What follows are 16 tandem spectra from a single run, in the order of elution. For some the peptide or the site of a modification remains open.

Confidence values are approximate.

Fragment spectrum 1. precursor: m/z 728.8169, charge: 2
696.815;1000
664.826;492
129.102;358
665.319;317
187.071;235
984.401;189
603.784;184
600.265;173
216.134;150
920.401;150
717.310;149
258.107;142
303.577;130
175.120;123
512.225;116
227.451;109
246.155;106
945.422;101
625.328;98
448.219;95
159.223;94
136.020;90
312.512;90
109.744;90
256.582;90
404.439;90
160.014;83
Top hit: GEASKEDIDMAM[+31.9898]K, 25%; GEASKEDIDM[+31.9898]AMK, 15%; other, 60%
The peaks do not settle the modification site.
Fragment annotation (first sequence):
ion	m/z
y1-H2O	129.10
b2	187.07
b3	258.11
y4	512.23
y10 2+	600.27
b7	717.31
b9	945.42
y8	984.40

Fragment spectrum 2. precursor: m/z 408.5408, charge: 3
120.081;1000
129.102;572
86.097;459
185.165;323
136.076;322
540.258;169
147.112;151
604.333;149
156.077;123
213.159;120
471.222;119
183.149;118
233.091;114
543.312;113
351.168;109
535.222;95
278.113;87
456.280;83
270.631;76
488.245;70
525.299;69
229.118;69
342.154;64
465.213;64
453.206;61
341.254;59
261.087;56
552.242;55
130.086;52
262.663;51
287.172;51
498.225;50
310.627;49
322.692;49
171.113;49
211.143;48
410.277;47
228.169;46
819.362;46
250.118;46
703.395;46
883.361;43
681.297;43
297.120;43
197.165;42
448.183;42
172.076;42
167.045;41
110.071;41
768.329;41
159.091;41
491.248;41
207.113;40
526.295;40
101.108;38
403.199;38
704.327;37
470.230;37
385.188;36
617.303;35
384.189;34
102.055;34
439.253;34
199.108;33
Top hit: KVLDS[-18.0106]FSNGM[+15.9949]K, 25%; KVLDSFS[-18.0106]NGM[+15.9949]K, 20%; other, 55%
The peaks do not settle the modification site.
Fragment annotation (first sequence):
ion	m/z
immonium L/I	86.10
a1	101.11
immonium F	120.08
y1-H2O	129.10
y1-NH3	130.09
y1	147.11
b2-NH3	211.14
b2	228.17
y3-CH4SO	287.17
b3	341.25
y3	351.17
b4-NH3	439.25
y4-NH3	448.18
b4	456.28
y4	465.21
y5-CH4SO	488.25
b5	525.30
y5-NH3	535.22
y5	552.24
y6-H2O	681.30
y7	768.33
y8-CH4SO	819.36
y8	883.36

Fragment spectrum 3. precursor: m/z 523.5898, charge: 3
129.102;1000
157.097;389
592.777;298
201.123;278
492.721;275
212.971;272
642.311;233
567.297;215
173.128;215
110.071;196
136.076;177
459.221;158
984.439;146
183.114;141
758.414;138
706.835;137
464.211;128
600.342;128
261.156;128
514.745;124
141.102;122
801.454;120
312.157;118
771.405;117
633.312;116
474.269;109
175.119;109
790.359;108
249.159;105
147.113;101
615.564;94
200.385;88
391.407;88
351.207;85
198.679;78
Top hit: GVEVTVGHE[+14.0157]QEEGGK, 30%; GVEVTVGHEQE[+14.0157]EGGK, 30%; GVEVTVGHEQEE[+14.0157]GGK, 30%
The peaks do not settle the modification site.
Fragment annotation (first sequence):
ion	m/z
immonium H	110.07
a2	129.10
y1	147.11
b2	157.10
int. VT-CO	173.13
int. VT-H2O	183.11
int. VT	201.12
y3	261.16
y8 2+	464.21
y9 2+	492.72
y11 2+	592.78
y12-H2O 2+	633.31
y12 2+	642.31
y13 2+	706.84
y7	790.36
y9	984.44

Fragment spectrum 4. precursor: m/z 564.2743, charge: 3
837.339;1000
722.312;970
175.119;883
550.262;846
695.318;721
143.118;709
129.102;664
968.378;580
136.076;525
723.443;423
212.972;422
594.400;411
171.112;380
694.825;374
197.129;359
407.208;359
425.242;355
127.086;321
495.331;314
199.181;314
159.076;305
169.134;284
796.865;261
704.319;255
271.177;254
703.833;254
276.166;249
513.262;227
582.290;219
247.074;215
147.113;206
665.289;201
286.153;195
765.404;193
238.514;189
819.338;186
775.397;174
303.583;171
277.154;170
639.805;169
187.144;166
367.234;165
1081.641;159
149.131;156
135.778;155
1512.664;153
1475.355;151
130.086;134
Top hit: VAKPVVEMDGDE[+14.0157]MTR, 90%
From protein: Isocitrate dehydrogenase [NADP], mitochondrial (IDH2, Q04467)
Position in protein: 46-60
Fragment annotation:
ion	m/z
a2	143.12
int. PV-CO	169.13
b2	171.11
y1	175.12
int. PV	197.13
int. MD	247.07
y2	276.17
y3	407.21
int. PVVE	425.24
b5	495.33
y4	550.26
b6	594.40
y5	665.29
y6	722.31
b7	723.44
y7-H2O	819.34
y7	837.34
y8	968.38

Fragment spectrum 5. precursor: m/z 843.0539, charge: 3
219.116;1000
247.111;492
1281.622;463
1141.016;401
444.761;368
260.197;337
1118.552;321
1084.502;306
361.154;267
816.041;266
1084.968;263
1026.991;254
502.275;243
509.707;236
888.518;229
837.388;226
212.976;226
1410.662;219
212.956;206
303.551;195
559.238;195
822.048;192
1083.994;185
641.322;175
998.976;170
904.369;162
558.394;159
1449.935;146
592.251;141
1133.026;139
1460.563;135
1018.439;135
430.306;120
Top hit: M[+15.9949]VNN[+0.9840]GHSFNVEYDDSQDKAVLK, 85%; M[+15.9949]VNNGHSFN[+0.9840]VEYDDSQDKAVLK, 5%
The peaks do not settle the modification site.
From protein: Carbonic anhydrase 2 (CA2, P00921)
Position in protein: 59-80
Fragment annotation (first sequence):
ion	m/z
a2	219.12
b2	247.11
y2	260.20
b3	361.15
y4	430.31
y8 2+	444.76
y9 2+	502.28
b9 2+	509.71
y5	558.39
b10 2+	559.24
y11 2+	641.32
parent-NH3 3+	837.39
y8	888.52
b8	904.37
y19 2+	1083.99
y19 2+ 13C	1084.50
y10	1118.55
y20 2+	1141.02
y11	1281.62
y12	1410.66

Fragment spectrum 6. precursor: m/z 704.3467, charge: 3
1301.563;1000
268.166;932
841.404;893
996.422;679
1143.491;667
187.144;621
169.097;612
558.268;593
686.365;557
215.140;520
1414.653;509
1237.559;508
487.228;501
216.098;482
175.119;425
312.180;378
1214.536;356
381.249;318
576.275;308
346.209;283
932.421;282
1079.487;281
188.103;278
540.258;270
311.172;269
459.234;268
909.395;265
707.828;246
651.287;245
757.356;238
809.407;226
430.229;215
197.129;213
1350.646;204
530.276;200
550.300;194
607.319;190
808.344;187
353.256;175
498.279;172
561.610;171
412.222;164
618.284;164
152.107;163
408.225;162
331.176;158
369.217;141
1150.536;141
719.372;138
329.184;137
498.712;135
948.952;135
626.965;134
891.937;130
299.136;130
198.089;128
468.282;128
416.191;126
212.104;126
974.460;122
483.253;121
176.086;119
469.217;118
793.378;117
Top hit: LTNTPAVISAFSTM[+31.9898]M[+15.9949]SVHR, 90%
From protein: ATP synthase peripheral stalk subunit OSCP, mitochondrial (ATP5PO, P13621)
Position in protein: 118-136
Fragment annotation:
ion	m/z
int. PA	169.10
y1	175.12
a2	187.14
int. TN-CO	188.10
b2-H2O	197.13
int. TN-H2O	198.09
b2	215.14
int. TN	216.10
int. PAV	268.17
b3-H2O	311.17
y2	312.18
b3	329.18
int. TPAV	369.22
int. PAVI	381.25
b4-H2O	412.22
b4	430.23
int. PAVIS	468.28
y4	498.28
y8 2+	498.71
y11 2+	651.29
y12 2+	707.83
y13 2+	757.36
y6	808.34
y15-CH4SO 2+	809.41
y15 2+	841.40
y16 2+	891.94
y7	909.40
y17 2+	948.95
y8	996.42
y9	1143.49
y10-CH4SO	1150.54
y10	1214.54
y11-CH4SO	1237.56
y11	1301.56
y12-CH4SO	1350.65
y12	1414.65

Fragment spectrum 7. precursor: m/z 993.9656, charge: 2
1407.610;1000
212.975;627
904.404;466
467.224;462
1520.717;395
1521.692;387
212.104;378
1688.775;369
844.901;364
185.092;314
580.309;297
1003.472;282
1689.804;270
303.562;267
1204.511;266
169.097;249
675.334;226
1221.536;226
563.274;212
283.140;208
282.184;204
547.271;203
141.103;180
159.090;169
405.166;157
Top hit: SPNPALWW[+31.9898]VNDQGDEVK, 90%
From protein: Acyl-coenzyme A synthetase ACSM1, mitochondrial (ACSM1, Q9BEA2)
Position in protein: 69-85
Fragment annotation:
ion	m/z
int. PA-CO	141.10
immonium W	159.09
int. PA	169.10
b2	185.09
int. PN	212.10
int. PAL	282.18
int. NPA	283.14
b5	467.22
y5	547.27
b6-NH3	563.27
b6	580.31
y6	675.33
y14 2+	844.90
y8	904.40
y9	1003.47
y10-NH3	1204.51
y10	1221.54
y11	1407.61
y12	1520.72
y14	1688.78

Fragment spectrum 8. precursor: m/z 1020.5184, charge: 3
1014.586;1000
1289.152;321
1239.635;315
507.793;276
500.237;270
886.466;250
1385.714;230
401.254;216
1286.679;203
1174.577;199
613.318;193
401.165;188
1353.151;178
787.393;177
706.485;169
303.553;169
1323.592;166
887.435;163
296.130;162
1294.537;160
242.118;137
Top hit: IGPSEVENALMEHPAVVETAVVSSPDP[+15.9949]IR, 35%; other, 65%
Fragment annotation:
ion	m/z
y3	401.25
y5	613.32
y7	787.39
y8	886.47
b17 2+	887.44
y22 2+	1174.58
y12	1286.68
y25 2+	1353.15
y13	1385.71

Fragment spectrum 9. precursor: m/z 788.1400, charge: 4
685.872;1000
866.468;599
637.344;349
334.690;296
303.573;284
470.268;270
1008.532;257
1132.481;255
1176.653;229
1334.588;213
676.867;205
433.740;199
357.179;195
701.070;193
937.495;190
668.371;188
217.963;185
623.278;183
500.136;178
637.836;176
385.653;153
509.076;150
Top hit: SPGAFDMSGVGGSLAEAVGSPPPAAAPTPTPPTR via the M+2 peak, 90%
From protein: Epsin 1 (EPN1, F1N579)
Position in protein: 437-470
Fragment annotation:
ion	m/z
y6 2+	334.69
y8 2+	433.74
y4	470.27
y13 2+	637.34
y6	668.37
y14-H2O 2+	676.87
y14 2+	685.87
y8	866.47
y9	937.50
y10	1008.53
b13-H2O	1132.48
y12	1176.65
b15	1334.59

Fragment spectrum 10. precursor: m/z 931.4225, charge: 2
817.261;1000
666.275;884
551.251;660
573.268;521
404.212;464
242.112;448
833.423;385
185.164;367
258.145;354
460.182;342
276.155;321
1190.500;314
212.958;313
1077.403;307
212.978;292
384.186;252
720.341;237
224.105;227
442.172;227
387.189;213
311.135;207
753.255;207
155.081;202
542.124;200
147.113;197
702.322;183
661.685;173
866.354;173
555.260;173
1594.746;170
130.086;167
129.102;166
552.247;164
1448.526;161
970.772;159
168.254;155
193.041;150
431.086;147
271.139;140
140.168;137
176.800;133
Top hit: VLPGSSMLFLC[+47.9847]DM[+15.9949]QEK, 90%
From protein: Isochorismatase domain-containing protein 2 (ISOC2, Q32KX0)
Position in protein: 11-26
Fragment annotation:
ion	m/z
y1-H2O	129.10
y1-NH3	130.09
y1	147.11
int. PG	155.08
a2	185.16
int. PGS	242.11
y2-H2O	258.15
y2	276.16
y3-NH3	387.19
y3	404.21
int. PGSSM	460.18
int. C[+47.9847]DM[+15.9949]Q	542.12
y4	551.25
int. PGSSML	573.27
y5	666.28
y6	817.26
y7-CH4SO	866.35
y8	1077.40
y9	1190.50

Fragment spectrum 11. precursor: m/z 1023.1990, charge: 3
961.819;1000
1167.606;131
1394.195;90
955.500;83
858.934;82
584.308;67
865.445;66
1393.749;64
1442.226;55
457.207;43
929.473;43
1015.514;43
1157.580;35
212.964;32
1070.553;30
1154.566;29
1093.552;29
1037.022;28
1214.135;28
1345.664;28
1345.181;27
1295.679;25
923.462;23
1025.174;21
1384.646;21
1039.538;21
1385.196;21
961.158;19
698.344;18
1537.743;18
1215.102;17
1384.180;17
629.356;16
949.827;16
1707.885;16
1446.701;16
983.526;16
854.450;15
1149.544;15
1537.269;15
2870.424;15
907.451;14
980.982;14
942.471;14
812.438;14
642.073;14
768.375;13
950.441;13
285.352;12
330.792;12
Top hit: AIPPFDIQIIDDKGNIQPPNTEGNIGIR with a sodium ion in place of a proton (+21.982 Da); the site is not settled, 40%; other, 60%
Fragment annotation:
ion	m/z
int. PPFD	457.21
y11 2+	584.31
int. PPFDIQ	698.34
y16 2+	854.45
b8-NH3	865.45
y25 3+	929.47
b17-NH3 2+	942.47
y9-H2O	955.50
y26 3+	961.82
y19 2+	1037.02
b19-NH3 2+	1039.54
y10	1070.55
y20 2+	1093.55
y21 2+	1157.58
y11	1167.61
y22 2+	1214.14
y12	1295.68
y24 2+	1345.18
y25-NH3 2+	1385.20
y26 2+	1442.23
y16	1707.89

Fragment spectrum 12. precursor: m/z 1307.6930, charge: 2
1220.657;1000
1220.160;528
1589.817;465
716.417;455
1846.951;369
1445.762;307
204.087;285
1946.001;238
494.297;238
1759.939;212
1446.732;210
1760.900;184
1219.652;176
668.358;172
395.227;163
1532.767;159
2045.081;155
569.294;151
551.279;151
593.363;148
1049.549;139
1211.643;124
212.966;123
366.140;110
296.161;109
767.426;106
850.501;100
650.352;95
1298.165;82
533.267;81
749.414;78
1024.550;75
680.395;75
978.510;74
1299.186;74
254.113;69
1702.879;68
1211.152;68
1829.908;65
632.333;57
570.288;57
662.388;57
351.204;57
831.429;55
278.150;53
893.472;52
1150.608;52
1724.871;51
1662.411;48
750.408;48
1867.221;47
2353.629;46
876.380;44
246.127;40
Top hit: SSPPTVVVSGIGSPEGIAFDWINKR via the M+1 peak, 99%
From protein: Low-density lipoprotein receptor-related protein 2 (LRP2, F1N6H1)
Position in protein: 2451-2475
Fragment annotation:
ion	m/z
b3-H2O	254.11
int. PPT-H2O	278.15
int. PPT	296.16
int. PPTV	395.23
int. PPTVV	494.30
b6-H2O	551.28
b6	569.29
int. PPTVVV	593.36
b7-H2O	650.35
b7	668.36
y5	716.42
b8-H2O	749.41
b8	767.43
b10-H2O	893.47
y7	978.51
b11	1024.55
y8	1049.55
b13-H2O	1150.61
y23-H2O 2+	1211.15
y23-NH3 2+	1211.64
y10	1219.65
y23 2+	1220.16
y23 2+ 13C	1220.66
parent-H2O 2+	1298.17
y12	1445.76
y13	1532.77
y14	1589.82
y15	1702.88
y16	1759.94
y17-NH3	1829.91
y17	1846.95
y18	1946.00
y19	2045.08

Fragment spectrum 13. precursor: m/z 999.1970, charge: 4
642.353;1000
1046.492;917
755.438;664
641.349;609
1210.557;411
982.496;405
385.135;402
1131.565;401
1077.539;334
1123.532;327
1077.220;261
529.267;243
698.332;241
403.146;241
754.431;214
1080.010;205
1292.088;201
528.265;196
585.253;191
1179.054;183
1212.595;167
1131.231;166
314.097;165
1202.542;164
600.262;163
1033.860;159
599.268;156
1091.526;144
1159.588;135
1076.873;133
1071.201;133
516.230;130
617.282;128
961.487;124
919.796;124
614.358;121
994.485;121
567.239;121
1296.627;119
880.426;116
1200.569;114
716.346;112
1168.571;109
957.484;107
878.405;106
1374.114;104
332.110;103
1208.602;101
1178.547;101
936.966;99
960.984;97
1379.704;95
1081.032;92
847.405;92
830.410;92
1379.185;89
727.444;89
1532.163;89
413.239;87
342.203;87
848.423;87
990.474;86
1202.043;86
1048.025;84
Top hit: DESAITVLTGSGDYYC[+71.0371]SGNDLTNFTHLPAGGLEEM[+15.9949]AR via the M+2 peak, 90%
From protein: Enoyl-CoA delta isomerase 2 (ECI2, A0AAA9TZC7)
Position in protein: 181-217
Fragment annotation:
ion	m/z
b3-H2O	314.10
b3	332.11
b4-H2O	385.14
b4	403.15
b5	516.23
b6-H2O	599.27
b6	617.28
b7-H2O	698.33
b7	716.35
y16-CH4SO 2+	848.42
y8	878.41
y16 2+	880.43
y17 2+	936.97
y10-CH4SO	982.50
y18 2+	994.49
y10	1046.49
y20 2+	1080.01
y21-CH4SO 2+	1091.53
y21 2+	1123.53
b12	1131.57
y11	1159.59
y22-NH3 2+	1202.04
y22-NH3 2+ 13C	1202.54
y22 2+	1210.56
y23 2+	1292.09
y12	1296.63

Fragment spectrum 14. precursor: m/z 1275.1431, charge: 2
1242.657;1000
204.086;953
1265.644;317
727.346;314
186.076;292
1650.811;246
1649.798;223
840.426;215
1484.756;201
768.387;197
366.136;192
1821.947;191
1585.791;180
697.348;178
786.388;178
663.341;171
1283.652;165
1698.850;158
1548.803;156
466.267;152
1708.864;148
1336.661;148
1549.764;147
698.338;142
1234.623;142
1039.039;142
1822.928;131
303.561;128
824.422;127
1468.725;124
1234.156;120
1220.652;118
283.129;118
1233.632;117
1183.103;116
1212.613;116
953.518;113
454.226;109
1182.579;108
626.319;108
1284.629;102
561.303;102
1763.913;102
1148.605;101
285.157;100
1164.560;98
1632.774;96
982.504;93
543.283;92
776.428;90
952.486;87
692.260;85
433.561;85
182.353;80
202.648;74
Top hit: LAASEAATAITHQ[+0.9840]AMQILGGM[+15.9949]GYVK, 65%; LAASEAATAITHQAMQILGGM[+15.9949]GYVK via the M+1 peak, 25%
A deamidated peptide is hard to tell from a heavier isotope of the unmodified one.
From protein: Short-chain specific acyl-CoA dehydrogenase, mitochondrial (ACADS, Q3ZBF6)
Position in protein: 350-374
Fragment annotation (first sequence):
ion	m/z
b5-H2O	454.23
y4	466.27
b6	543.28
b8-H2O	697.35
y13-NH3 2+	698.34
y7	727.35
b9-H2O	768.39
y8-CH4SO	776.43
b9	786.39
y8	840.43
y9	953.52
b11-H2O	982.50
y23 2+	1183.10
y11	1212.61
y12	1283.65
b15	1468.73
y14	1549.76
y15-H2O	1632.77
y15	1650.81
y16	1763.91
b18	1822.93

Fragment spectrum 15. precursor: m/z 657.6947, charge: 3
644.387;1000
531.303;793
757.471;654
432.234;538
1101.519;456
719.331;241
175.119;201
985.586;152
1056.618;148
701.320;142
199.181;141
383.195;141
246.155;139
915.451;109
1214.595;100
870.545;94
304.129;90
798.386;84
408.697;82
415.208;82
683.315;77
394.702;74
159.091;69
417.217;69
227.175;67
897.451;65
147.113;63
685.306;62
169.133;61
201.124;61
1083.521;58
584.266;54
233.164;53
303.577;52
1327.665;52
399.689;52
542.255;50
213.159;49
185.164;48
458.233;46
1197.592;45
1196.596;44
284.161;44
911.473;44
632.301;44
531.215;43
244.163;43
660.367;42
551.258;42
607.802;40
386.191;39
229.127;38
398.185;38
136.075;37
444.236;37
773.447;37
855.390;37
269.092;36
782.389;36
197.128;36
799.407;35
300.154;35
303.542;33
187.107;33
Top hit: TW[+15.9949]ITNSPVADLLIVWAR, 75%; other, 25%
Fragment annotation:
ion	m/z
immonium W	159.09
int. PV-CO	169.13
y1	175.12
int. IV-CO	185.16
int. PV	197.13
int. LL-CO	199.18
int. IV	213.16
int. LL	227.18
y2-NH3	229.13
y2	246.16
int. SPV	284.16
int. ADL	300.15
b2	304.13
int. PVAD	383.20
y3-NH3	415.21
b3	417.22
y3	432.23
y4	531.30
b5	632.30
y5	644.39
b6-H2O	701.32
b6	719.33
y6	757.47
b7-H2O	798.39
y7	870.55
b8-H2O	897.45
b8	915.45
y8	985.59
y9	1056.62
b10-H2O	1083.52
b10	1101.52
b11-H2O	1196.60
b11-NH3	1197.59
b11	1214.60

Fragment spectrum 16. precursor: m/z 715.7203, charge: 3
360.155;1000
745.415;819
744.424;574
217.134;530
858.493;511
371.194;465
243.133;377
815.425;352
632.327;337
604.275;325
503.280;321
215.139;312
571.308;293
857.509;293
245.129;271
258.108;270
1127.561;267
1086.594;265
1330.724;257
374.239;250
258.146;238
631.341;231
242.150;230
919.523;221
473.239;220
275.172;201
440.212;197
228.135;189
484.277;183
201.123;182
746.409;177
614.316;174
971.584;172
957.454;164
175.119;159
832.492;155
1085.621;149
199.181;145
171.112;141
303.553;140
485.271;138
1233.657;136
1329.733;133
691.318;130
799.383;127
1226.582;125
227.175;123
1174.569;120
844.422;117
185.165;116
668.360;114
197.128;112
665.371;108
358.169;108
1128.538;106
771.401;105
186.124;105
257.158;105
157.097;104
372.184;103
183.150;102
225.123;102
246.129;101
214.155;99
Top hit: IEQLSPFPFDLLLQ[+0.9840]EVQK, 75%; IEQLSPFPFDLLLQEVQK via the M+1 peak, 15%
A deamidated peptide is hard to tell from a heavier isotope of the unmodified one.
Fragment annotation (first sequence):
ion	m/z
int. LL-CO	199.18
int. LS	201.12
int. QL-CO	214.16
a2	215.14
int. PF-CO	217.13
b2-H2O	225.12
int. LL	227.18
int. VQ	228.14
int. QL	242.15
b2	243.13
int. PF	245.13
int. PF 13C	246.13
y2-H2O	257.16
int. EQ	258.11
y2-NH3	258.15
y2	275.17
int. PFD	360.16
b3	371.19
y3	374.24
int. PFDL	473.24
b4	484.28
y4-H2O	485.27
y4	503.28
b5	571.31
int. PFPFD	604.28
y5-H2O	614.32
y5	632.33
b6	668.36
y6	745.42
b7	815.43
y7	858.49
y8	971.58
y9	1086.59
b10	1174.57
y10	1233.66
y11	1330.72

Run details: The biological source of the sample is Bos taurus. Experimental condition: strain: German Holstein; material: kidney cortex and medulla; medium: total mixed ration, 15% crude protein. Protease: trypsin. The mass spectrometer was Q Exactive HF.